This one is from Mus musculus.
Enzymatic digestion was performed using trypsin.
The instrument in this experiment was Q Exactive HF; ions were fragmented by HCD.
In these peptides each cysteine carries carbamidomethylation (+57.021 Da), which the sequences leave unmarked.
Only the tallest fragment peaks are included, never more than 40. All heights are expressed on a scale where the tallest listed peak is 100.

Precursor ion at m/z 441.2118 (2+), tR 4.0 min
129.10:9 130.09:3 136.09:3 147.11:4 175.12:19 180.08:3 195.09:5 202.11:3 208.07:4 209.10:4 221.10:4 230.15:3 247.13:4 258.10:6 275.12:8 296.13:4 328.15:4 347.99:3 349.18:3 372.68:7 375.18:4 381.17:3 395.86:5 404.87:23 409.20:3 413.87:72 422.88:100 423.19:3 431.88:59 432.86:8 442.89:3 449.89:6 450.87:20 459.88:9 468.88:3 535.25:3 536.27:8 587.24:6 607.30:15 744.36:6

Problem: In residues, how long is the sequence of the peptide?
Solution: Residue count: 7.

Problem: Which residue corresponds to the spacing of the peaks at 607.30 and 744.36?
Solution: Delta = 137.06; match: histidine (H) (residue mass 137.06).

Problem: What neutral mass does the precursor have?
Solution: By the relation M = (m/z − 1.00728) × 2, M is 880.409 Da.

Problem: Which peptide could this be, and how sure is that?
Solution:
1. HHAHSHR | near certain, 98%

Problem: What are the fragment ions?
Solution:
175.12	y1
536.27	y4
607.30	y5
744.36	y6
372.68	y6^2
275.12	b2
328.15	b3-H2O
247.13	a2

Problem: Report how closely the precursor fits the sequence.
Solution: theoretical_mz=441.2155; error=-8.4 ppm.

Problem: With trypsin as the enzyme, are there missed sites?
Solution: There are none.

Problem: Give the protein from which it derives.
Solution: Histidine-rich calcium-binding protein (Hrc, Q9WVE4), residues 208 to 214.

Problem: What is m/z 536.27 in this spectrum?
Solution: The signal at m/z 536.27 corresponds to y4, namely the last 4 residues (HSHR), charge 1+.